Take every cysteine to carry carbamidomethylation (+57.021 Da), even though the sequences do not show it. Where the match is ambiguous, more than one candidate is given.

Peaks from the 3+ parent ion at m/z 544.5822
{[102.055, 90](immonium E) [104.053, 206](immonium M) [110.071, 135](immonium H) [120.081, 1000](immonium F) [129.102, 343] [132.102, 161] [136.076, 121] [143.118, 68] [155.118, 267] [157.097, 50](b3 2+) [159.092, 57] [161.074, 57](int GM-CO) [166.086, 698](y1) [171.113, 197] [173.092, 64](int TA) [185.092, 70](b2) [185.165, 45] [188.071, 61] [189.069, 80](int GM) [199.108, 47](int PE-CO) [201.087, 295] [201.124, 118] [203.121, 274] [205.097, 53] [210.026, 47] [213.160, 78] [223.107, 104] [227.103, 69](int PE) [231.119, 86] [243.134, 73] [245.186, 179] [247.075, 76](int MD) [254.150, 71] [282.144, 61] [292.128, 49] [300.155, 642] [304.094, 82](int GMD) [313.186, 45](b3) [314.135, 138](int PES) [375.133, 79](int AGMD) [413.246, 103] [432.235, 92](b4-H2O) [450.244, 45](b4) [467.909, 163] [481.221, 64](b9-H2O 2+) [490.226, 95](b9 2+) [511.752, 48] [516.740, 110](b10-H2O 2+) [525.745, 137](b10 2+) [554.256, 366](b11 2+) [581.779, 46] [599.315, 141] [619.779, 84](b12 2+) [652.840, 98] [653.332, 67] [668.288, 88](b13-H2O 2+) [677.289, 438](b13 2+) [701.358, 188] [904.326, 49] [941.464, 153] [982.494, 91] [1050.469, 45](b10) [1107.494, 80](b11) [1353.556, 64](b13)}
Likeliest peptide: SPKHPESN[Deamidated]TAGMDIF
Certainty: fairly confident, 90%
Mods: deamidation on N8 | Monoisotopic mass: 1630.7297 Da | Error: -3.0 ppm | Explained intensity: 51% | Backbone bonds with an ion: 9 of 14 | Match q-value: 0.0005 | Species: Homo sapiens | Precursor neutral mass: 1630.725 Da

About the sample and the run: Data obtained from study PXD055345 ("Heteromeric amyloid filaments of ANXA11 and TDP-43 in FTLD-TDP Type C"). Material from Homo sapiens was analysed. The sample: material: prefrontal cortex, sarkosyl-insoluble filament extract; clinical group: FTLD-TDP type C; extract: sarkosyl-insoluble, chymotrypsin digest; fraction: 1. Enzyme used for proteolysis: chymotrypsin. Instrument = Q Exactive Plus; fragmentation = HCD.